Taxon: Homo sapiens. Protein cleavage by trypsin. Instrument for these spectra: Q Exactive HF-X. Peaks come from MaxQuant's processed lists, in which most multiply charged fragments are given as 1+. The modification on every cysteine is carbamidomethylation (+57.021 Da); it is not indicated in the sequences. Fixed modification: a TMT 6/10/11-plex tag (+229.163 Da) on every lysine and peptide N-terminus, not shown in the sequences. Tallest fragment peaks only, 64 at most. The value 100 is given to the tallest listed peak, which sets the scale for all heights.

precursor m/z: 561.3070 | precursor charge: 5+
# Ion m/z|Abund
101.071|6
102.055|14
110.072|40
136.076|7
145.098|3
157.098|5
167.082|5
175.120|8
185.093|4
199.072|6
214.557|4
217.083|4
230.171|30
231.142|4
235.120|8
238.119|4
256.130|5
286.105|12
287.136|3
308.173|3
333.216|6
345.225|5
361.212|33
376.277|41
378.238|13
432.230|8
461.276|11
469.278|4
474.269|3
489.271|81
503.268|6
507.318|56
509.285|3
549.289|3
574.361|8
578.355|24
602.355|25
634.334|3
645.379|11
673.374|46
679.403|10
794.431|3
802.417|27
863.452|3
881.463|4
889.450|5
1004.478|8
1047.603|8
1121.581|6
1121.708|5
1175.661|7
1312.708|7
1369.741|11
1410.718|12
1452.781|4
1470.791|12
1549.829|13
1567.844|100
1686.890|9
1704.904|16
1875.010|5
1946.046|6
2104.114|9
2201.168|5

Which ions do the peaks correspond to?
mz,ion
175.12,y1
345.23,y3
474.27,y4
1047.60,y7
1175.66,y8
1369.74,y10
1470.79,y11
1567.84,y12
1704.90,y13
1875.01,y15
1946.05,y16
2104.11,y18
2201.17,y19
361.21,b1
489.27,b2
602.36,b3
1452.78,y11-H2O
1549.83,y12-H2O
1686.89,y13-H2O
333.22,a1
461.28,a2
574.36,a3
157.10,int(PS-CO)
167.08,int(PS-H2O)
185.09,int(PS)
235.12,int(HP)
238.12,int(PSA-H2O)
256.13,int(PSA)
287.14,int(SAAG)
308.17,int(GLH)
101.07,immonium Q
102.06,immonium E
110.07,immonium H
230.17,tag ion

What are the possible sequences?
MQLPSAAGLHPTGHQSKEELGR (prob. 99%)